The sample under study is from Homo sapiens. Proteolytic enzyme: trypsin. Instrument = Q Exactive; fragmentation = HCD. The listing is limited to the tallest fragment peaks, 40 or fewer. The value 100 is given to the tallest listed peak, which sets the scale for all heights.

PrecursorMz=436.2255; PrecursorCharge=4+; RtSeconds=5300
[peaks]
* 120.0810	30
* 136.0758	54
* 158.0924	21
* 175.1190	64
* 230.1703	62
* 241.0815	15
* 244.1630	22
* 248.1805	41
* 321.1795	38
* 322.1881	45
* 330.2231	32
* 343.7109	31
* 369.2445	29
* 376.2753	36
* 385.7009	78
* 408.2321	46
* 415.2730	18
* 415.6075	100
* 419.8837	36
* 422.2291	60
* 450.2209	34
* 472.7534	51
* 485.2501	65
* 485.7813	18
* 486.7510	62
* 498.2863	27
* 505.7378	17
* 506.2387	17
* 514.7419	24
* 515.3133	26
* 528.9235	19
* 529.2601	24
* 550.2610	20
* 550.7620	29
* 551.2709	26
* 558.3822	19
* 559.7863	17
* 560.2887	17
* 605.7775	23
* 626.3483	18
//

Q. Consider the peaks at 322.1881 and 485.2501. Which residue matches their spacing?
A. The gap is 163.0620, which matches tyrosine (Y), residue mass 163.0633.

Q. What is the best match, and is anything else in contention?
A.
1. [+229.1629]-REQAEEERYFR (99%)

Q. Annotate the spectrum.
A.
imm F 120.0810
imm Y 136.0758
y1-NH3 158.0924
y1 175.1190
cleaved tag 230.1703
y4 2+ 321.1795
y2 322.1881
y5 2+ 385.7009
b8 3+ 419.8837
b5 2+ 422.2291
y6 2+ 450.2209
y3 485.2501
b6 2+ 486.7510
b2-NH3 498.2863
y7-H2O 2+ 505.7378
y7-H2O 2+ iso1 506.2387
y7 2+ 514.7419
b2 515.3133
y8 2+ 550.2610
b7 2+ 551.2709
y9-NH3 2+ 605.7775
b3-NH3 626.3483